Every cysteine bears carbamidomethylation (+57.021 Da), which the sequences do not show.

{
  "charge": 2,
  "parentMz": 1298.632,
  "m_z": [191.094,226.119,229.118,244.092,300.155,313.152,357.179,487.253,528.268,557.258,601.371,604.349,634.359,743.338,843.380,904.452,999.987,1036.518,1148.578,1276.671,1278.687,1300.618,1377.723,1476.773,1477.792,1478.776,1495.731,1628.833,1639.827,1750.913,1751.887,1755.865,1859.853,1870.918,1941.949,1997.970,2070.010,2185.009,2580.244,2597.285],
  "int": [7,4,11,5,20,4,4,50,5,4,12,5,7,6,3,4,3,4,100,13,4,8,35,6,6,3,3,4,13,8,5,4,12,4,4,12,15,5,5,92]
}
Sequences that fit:
#1 VEALDAGADDYVTKPFGMDELLAR (90%)
Formula: C114H178N28O39S; Bonds covered: 11 of 23; Protein match: KDP operon transcriptional regulatory protein KdpE (kdpE, A0ABY3YXN5); Protein's organism: Streptomyces rimosus; Observed mass: 2595.249 Da
Assigned peaks:
- 601.371: y5+
- 904.452: y8+ +GMD
- 1148.578: y10+ +PF
- 1276.671: y11+ +K
- 1377.723: y12+ +T
- 1476.773: y13+ +V
- 1639.827: y14+ +Y
- 1997.970: y18+
- 229.118: b2+ +VE
- 300.155: b3+ +A
- 528.268: b5+ +LD
- 244.092: internal DAG
- 357.179: internal LDAG

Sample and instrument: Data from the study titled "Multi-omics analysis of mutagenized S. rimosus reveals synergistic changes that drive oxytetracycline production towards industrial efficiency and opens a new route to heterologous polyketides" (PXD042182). Species: Streptomyces rimosus subsp. rimosus. Sample conditions: material: cells. The digesting enzyme was trypsin. Acquired on Q Exactive HF. Peaks come from MaxQuant's processed lists, in which most multiply charged fragments are given as 1+.